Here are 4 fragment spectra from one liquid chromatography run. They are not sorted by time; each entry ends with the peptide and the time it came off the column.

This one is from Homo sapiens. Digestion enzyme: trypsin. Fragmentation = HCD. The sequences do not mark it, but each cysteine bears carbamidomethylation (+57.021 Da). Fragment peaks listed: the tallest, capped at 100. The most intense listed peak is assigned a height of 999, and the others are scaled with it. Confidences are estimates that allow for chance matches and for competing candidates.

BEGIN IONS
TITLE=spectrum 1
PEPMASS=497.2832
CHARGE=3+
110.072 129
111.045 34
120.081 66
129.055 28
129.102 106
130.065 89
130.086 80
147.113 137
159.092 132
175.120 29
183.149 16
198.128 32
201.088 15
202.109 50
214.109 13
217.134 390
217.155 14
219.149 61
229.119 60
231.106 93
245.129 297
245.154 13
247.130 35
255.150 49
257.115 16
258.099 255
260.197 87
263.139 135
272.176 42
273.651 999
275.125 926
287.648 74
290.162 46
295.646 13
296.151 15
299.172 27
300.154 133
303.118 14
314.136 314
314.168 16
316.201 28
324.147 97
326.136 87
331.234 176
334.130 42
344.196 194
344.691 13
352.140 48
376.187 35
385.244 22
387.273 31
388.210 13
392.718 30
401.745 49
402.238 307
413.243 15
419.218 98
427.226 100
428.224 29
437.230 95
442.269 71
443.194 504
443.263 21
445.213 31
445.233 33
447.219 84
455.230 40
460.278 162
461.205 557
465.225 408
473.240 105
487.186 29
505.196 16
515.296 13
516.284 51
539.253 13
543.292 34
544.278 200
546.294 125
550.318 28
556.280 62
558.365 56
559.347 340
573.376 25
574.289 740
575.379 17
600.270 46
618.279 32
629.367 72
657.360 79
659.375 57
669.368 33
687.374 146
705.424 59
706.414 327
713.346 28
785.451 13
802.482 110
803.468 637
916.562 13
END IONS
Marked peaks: 110.072 -> imm. H | 120.081 -> imm. F | 129.102 -> y1-H2O | 130.086 -> y1-NH3 | 147.113 -> y1 | 159.092 -> imm. W | 201.088 -> internal Q[Deamidated]A | 217.134 -> internal PF-CO | 229.119 -> internal VQ[Deamidated] | 231.106 -> b3^2+ | 245.129 -> internal PF | 247.130 -> a2 | 257.115 -> b2-H2O | 260.197 -> y2 | 275.125 -> b2 | 287.648 -> b4^2+ | 296.151 -> internal HW-CO | 300.154 -> internal VQ[Deamidated]A | 324.147 -> internal HW | 331.234 -> y3 | 344.196 -> internal PFV | 376.187 -> internal FVQ[Deamidated] | 392.718 -> b6^2+ | 402.238 -> y7^2+ | 413.243 -> internal VQ[Deamidated]AL | 437.230 -> internal HWI | 442.269 -> y4-H2O | 443.194 -> b3-H2O | 460.278 -> y4 | 461.205 -> b3 | 473.240 -> internal PFVQ[Deamidated] | 544.278 -> internal PFVQ[Deamidated]A | 546.294 -> a4 | 550.318 -> internal HWIL | 556.280 -> b4-H2O | 559.347 -> y5 | 574.289 -> b4 | 657.360 -> internal PFVQ[Deamidated]AL | 659.375 -> a5 | 669.368 -> b5-H2O | 687.374 -> b5 | 706.414 -> y6 | 803.468 -> y7
Matches:
1) HHWILPFVQ[Deamidated]ALK (confidence 0.99)
Eluted at 52.8 min

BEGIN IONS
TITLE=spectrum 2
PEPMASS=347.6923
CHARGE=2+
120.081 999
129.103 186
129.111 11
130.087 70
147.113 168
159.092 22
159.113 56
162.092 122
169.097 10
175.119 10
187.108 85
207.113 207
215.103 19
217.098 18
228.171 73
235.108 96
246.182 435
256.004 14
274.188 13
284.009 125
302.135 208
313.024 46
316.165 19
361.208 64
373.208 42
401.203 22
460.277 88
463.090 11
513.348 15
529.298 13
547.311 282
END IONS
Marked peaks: 120.081 -> imm. F | 129.103 -> y1-H2O | 130.087 -> y1-NH3 | 147.113 -> y1 | 159.113 -> internal SV-CO | 169.097 -> internal SV-H2O | 187.108 -> internal SV | 207.113 -> a2 | 215.103 -> internal VD | 217.098 -> b2-H2O | 228.171 -> y2-H2O | 235.108 -> b2 | 246.182 -> y2 | 302.135 -> internal SVD | 316.165 -> b3-H2O | 361.208 -> y3 | 401.203 -> internal SVDV | 460.277 -> y4 | 529.298 -> y5-H2O | 547.311 -> y5
Matches:
1) FSVDVK (confidence 0.99)
Eluted at 33.3 min

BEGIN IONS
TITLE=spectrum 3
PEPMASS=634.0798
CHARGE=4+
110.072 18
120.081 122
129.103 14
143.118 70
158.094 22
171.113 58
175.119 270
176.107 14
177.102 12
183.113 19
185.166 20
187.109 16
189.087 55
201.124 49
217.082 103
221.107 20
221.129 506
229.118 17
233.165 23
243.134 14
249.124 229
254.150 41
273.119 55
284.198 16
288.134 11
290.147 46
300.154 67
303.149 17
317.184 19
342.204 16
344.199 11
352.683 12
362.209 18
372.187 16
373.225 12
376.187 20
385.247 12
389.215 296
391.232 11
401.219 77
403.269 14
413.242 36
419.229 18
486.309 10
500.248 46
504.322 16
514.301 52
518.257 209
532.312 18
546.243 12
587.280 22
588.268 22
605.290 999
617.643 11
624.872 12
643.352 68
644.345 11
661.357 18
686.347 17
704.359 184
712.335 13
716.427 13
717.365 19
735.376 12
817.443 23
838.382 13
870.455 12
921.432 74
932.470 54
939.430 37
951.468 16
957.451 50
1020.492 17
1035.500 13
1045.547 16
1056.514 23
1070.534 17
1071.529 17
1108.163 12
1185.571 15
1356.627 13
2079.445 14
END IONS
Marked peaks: 110.072 -> imm. H | 120.081 -> imm. F | 143.118 -> internal IG-CO | 158.094 -> y1-NH3 | 171.113 -> internal IG | 175.119 -> y1 | 183.113 -> internal VT-H2O | 187.109 -> internal VS | 189.087 -> internal TS | 201.124 -> internal VT | 217.082 -> internal SE | 221.129 -> a2 | 229.118 -> internal EV | 243.134 -> internal LE | 249.124 -> b2 | 273.119 -> y2-NH3 | 284.198 -> internal IGL | 290.147 -> y2 | 300.154 -> internal GLE | 303.149 -> y5^2+ | 342.204 -> internal LEV | 344.199 -> b3-H2O | 352.683 -> y6^2+ | 362.209 -> b3 | 372.187 -> y3-NH3 | 376.187 -> internal FLD | 389.215 -> y3 | 391.232 -> a4 | 401.219 -> b4-H2O | 413.242 -> internal IGLE | 419.229 -> b4 | 500.248 -> y4-H2O | 504.322 -> a5 | 514.301 -> b5-H2O | 518.257 -> y4 | 532.312 -> b5 | 587.280 -> y5-H2O | 588.268 -> y5-NH3 | 605.290 -> y5 | 643.352 -> b6-H2O | 661.357 -> b6 | 686.347 -> y6-H2O | 704.359 -> y6 | 817.443 -> y7 | 932.470 -> y8 | 1045.547 -> y9
Matches:
1) TFIGLEVTSGHAQFLDLVSEVDR (confidence 0.99)
Eluted at 53.4 min

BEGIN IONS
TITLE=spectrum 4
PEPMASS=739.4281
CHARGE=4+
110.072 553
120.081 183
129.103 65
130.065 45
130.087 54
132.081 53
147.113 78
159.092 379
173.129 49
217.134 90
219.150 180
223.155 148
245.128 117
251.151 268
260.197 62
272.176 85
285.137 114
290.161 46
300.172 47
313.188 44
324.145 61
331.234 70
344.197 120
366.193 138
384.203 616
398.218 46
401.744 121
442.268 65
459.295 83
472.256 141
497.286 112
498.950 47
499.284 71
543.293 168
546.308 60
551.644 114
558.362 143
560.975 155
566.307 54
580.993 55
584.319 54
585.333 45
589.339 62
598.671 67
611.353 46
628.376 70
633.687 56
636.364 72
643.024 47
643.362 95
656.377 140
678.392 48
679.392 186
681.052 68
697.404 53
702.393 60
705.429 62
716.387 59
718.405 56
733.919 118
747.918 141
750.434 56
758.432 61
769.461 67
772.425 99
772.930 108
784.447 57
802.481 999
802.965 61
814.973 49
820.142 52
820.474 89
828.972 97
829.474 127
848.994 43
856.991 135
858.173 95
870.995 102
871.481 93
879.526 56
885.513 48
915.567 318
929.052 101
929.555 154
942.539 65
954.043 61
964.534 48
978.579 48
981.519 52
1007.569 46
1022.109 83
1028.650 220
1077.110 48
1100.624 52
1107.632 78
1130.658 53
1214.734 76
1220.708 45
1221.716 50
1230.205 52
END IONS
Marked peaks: 110.072 -> imm. H | 120.081 -> imm. F | 129.103 -> y1-H2O | 130.087 -> y1-NH3 | 147.113 -> y1 | 159.092 -> imm. W | 217.134 -> internal PF-CO | 219.150 -> a2 | 223.155 -> internal HL-CO | 245.128 -> internal PF | 251.151 -> internal HL | 260.197 -> y2 | 272.176 -> internal WI-CO | 285.137 -> internal FH | 300.172 -> internal WI | 313.188 -> internal QAL | 324.145 -> internal HW | 331.234 -> y3 | 344.197 -> internal PFV | 366.193 -> b3-H2O | 384.203 -> b3 | 398.218 -> internal FHL | 401.744 -> y7^2+ | 442.268 -> y4-NH3 | 459.295 -> y4 | 472.256 -> internal PFVQ | 497.286 -> b4 | 543.293 -> internal PFVQA | 558.362 -> y5 | 566.307 -> b5-H2O | 580.993 -> b15^3+ | 584.319 -> b5 | 643.024 -> b16^3+ | 643.362 -> b16^3+ iso1 | 656.377 -> internal PFVQAL | 679.392 -> b6-H2O | 697.404 -> b6 | 705.429 -> y6 | 718.405 -> b18^3+ | 733.919 -> b13^2+ | 784.447 -> b7 | 802.481 -> y7 | 820.142 -> y21^3+ | 820.474 -> y21^3+ iso1 | 870.995 -> b15^2+ | 879.526 -> y14^2+ | 915.567 -> y8 | 929.052 -> y15^2+ | 929.555 -> y15^2+ iso1 | 978.579 -> y16^2+ | 981.519 -> b9-H2O | 1022.109 -> y17^2+ | 1028.650 -> y9 | 1077.110 -> b18^2+ | 1214.734 -> y10 | 1220.708 -> y21-H2O^2+
Matches:
1) VFHLSLSQSVVLRHHWILPFVQALK (confidence 0.99)
Eluted at 56.3 min